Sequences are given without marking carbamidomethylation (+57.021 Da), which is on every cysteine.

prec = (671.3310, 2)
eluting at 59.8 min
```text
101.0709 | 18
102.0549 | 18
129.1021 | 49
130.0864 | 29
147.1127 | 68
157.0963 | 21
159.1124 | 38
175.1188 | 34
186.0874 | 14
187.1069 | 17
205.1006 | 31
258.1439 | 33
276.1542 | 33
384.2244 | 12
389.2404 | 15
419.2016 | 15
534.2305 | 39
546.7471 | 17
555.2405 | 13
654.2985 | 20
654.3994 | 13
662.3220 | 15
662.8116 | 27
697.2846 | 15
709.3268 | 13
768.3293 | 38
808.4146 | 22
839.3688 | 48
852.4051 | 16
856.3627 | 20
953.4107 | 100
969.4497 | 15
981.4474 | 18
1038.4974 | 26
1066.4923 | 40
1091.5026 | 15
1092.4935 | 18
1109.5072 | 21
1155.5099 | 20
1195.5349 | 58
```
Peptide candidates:
1. RFDDYAANLEK - probable
Precursor error: +8.5 ppm
Cleavages seen: 8 of 10
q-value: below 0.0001
Neutral mass: 1340.647 Da
Peak labels:
mz,ion
102.0549,imm(E)
129.1021,y1-H2O
130.0864,y1-NH3
147.1127,y1
186.0874,internal-AN
258.1439,y2-H2O
276.1542,y2
389.2404,y3
419.2016,b3
534.2305,b4
662.3220,parent-H2O++
662.8116,parent-NH3++
697.2846,b5
768.3293,b6
808.4146,y7
839.3688,b7
953.4107,b8
1038.4974,a9
1066.4923,b9
1195.5349,b10

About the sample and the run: The digestion used trypsin. Data were collected with HCD fragmentation on Orbitrap Exploris 480.